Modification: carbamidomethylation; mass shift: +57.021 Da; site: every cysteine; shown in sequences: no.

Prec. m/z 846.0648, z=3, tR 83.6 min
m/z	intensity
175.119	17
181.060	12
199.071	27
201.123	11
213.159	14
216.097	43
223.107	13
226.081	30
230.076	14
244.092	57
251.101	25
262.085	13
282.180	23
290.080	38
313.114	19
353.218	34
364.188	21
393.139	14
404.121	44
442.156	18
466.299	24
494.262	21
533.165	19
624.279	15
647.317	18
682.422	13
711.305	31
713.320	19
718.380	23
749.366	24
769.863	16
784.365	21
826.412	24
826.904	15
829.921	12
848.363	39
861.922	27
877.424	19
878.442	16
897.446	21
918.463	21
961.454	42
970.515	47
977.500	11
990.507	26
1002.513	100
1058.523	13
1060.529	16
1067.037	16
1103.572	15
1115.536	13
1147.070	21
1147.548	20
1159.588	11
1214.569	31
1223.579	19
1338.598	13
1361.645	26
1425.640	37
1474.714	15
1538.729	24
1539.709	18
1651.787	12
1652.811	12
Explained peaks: 175.119 = y1, 201.123 = internal-LS, 213.159 = internal-VL, 216.097 = a2, 226.081 = b2-18, 244.092 = b2, 262.085 = internal-EC-28, 282.180 = internal-PAL, 290.080 = internal-EC, 353.218 = internal-PALA, 404.121 = b3, 466.299 = internal-PALAL, 533.165 = b4, 624.279 = y5, 711.305 = y6, 713.320 = y12^2, 769.863 = y13^2, 784.365 = y7-64, 826.412 = y14^2, 829.921 = y15-64^2, 848.363 = y7, 861.922 = y15^2, 897.446 = y8-64, 918.463 = y16^2, 961.454 = y8, 970.515 = y18-64^2, 1002.513 = y18^2, 1058.523 = y19-17^2, 1060.529 = y9, 1067.037 = y19^2, 1147.070 = y20^2, 1159.588 = y10-64, 1223.579 = y10, 1338.598 = y11, 1361.645 = y12-64, 1425.640 = y12, 1538.729 = y13, 1651.787 = y14
Leading candidate: NECEPALALLSDYVLHSSNTM[+15.9949]R
ID confidence: very strong, 99%
PTMs: oxidation on M21 | Formula: C106H170N30O38S2 | Monoisotopic mass: 2535.1734 Da | Matched intensity: 68% | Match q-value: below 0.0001 | Protein: 26S proteasome non-ATPase regulatory subunit 2 (100121377, A0A7M7GEY0) | Position in protein: 440-461 | Measured neutral mass: 2535.173 Da | Order taken from the database: N1-E2, P5-A6, S18-M21

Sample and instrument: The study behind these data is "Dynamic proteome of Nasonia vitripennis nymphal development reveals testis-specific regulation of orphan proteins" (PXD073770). This sample is of Nasonia vitripennis origin. enzyme=trypsin. The measurements were made on Q Exactive HF.